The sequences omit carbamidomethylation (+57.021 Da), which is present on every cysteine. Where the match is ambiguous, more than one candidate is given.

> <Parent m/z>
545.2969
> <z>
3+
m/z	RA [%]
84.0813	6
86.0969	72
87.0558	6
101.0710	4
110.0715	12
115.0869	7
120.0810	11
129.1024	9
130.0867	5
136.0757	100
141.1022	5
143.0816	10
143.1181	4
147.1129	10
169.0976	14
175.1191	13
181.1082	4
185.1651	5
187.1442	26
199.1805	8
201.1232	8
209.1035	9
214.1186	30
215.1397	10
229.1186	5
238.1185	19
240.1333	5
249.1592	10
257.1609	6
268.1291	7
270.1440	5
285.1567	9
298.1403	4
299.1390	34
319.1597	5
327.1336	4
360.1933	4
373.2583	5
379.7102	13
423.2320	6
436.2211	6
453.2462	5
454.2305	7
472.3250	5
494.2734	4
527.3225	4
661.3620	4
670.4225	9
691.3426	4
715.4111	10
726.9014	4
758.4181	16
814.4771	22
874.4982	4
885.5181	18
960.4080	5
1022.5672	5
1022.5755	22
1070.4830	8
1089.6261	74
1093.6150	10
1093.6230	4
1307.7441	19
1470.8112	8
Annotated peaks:
* 86.0969 = immonium L/I
* 87.0558 = immonium N
* 110.0715 = immonium H
* 136.0757 = immonium Y
* 175.1191 = y(1)
* 181.1082 = int(AH-CO)
* 187.1442 = int(TL-CO)
* 201.1232 = int(EV-CO)
* 209.1035 = int(AH)
* 214.1186 = int(VN)
* 215.1397 = int(TL)
* 229.1186 = int(EV)
* 257.1609 = y(2)-NH3
* 285.1567 = int(AVN)
* 299.1390 = a(2)
* 327.1336 = b(2)
* 373.2583 = y(3)
* 472.3250 = y(4)
* 715.4111 = y(6)
* 726.9014 = y(13)-H2O^2
* 814.4771 = y(7)
* 885.5181 = y(8)
* 1022.5755 = y(9)
* 1093.6150 = y(10)
* 1307.7441 = y(12)
* 1470.8112 = y(13)
Plausible peptides:
1. YYTLAHAVNEVVVR - secure, 99%
Molecular formula: C75H116N20O21
Error: +4.0 ppm
Intensity explained: 59%
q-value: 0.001
Precursor neutral mass: 1632.869 Da

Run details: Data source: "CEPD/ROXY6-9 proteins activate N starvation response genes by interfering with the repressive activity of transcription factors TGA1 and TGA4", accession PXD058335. Material from Arabidopsis thaliana was analysed. Experimental condition: strain: Col-0; material: root; treatment: biotin 150 µM, 1 h; extract: streptavidin pull-down of biotinylated proteins. Digest: trypsin. Data were collected on Q Exactive HF. The peak lists were processed by MaxQuant, which moves fragments of known charge to their 1+ m/z.